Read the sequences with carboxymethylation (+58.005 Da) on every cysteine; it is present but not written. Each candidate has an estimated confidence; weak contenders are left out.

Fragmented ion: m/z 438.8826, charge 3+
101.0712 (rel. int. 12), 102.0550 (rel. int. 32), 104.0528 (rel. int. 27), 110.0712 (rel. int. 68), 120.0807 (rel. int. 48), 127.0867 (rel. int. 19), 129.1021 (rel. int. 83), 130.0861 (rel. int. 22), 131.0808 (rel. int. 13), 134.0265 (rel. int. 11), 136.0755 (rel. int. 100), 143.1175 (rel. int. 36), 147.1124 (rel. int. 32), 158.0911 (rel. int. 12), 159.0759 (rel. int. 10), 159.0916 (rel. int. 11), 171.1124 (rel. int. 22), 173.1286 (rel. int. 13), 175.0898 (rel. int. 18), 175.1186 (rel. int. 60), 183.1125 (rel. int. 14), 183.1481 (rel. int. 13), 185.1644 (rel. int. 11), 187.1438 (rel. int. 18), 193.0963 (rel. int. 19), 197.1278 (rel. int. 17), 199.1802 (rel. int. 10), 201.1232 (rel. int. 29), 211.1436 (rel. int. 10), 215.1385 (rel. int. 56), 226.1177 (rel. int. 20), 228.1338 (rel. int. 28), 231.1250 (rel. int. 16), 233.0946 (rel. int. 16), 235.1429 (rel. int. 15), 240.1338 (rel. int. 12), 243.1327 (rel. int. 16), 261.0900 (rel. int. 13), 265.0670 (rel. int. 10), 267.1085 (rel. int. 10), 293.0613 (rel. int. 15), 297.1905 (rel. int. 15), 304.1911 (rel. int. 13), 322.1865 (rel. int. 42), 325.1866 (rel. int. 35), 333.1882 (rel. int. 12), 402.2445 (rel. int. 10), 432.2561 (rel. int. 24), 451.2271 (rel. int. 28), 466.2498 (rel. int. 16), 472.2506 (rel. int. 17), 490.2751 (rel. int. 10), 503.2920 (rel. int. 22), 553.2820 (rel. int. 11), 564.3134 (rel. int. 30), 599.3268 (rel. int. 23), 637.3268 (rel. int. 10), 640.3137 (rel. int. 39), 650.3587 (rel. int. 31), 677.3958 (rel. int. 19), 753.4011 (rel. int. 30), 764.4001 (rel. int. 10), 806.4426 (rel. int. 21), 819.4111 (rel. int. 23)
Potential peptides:
* VAMCVLSSPHGR (99%)
Modifications: only the fixed ones | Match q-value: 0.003 | Residues whose order the peaks leave open: V1-A2, M3-V5, P9-G11
Annotated peaks: 110.0712 [immonium H], 175.1186 [y1+], 640.3137 [y6+], 143.1175 [a2+], 753.4011 [y7+], 104.0528 [immonium M], 171.1124 [b2+], 466.2498 [y4+], 158.0911 [y1-NH3+], 553.2820 [y5+]

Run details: The study covers Callithrix jacchus and Mus musculus. Sample conditions: health: normal; time: adult; extract: postsynaptic density fraction. enzyme=trypsin. The mass spectrometer used was Q Exactive HF-X, with HCD as the fragmentation method.